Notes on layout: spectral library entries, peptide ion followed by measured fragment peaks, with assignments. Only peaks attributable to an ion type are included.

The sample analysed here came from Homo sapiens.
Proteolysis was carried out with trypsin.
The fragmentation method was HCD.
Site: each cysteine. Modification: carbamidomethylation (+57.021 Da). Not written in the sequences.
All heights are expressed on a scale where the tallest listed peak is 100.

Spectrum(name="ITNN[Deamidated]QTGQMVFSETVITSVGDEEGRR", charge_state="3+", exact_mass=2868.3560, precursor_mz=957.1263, peaks=[(175.119, 6, "y1"), (187.144, 14, "a2"), (197.128, 6, "b2-H2O"), (215.139, 15, "b2"), (216.097, 7, "int TN"), (230.077, 8, "int NN[Deamidated]"), (311.171, 7, "b3-H2O"), (323.667, 8, "y5++"), (331.124, 13, "int TNN[Deamidated]"), (358.136, 10, "int NN[Deamidated]Q"), (444.208, 13, "b4"), (459.179, 11, "int TNN[Deamidated]Q"), (553.266, 11, "y10++"), (572.268, 7, "b5"), (609.806, 8, "y11++"), (646.325, 13, "y5"), (709.864, 6, "y13++"), (817.899, 17, "y15++"), (891.435, 52, "y16++"), (940.969, 45, "y17++"), (1006.491, 57, "y18++"), (1062.009, 9, "y19-NH3++"), (1070.518, 22, "y19++"), (1090.517, 9, "y20-NH3++"), (1099.030, 100, "y20++"), (1140.551, 6, "y21-H2O++"), (1141.046, 9, "y21-NH3++"), (1149.553, 86, "y21++"), (1205.072, 20, "y22-NH3++"), (1213.584, 23, "y22++"), (1271.105, 20, "y23++"), (1319.605, 7, "y24-NH3++"), (1328.122, 17, "y24++"), (1378.644, 6, "y25++")])
Reliability: high, 98%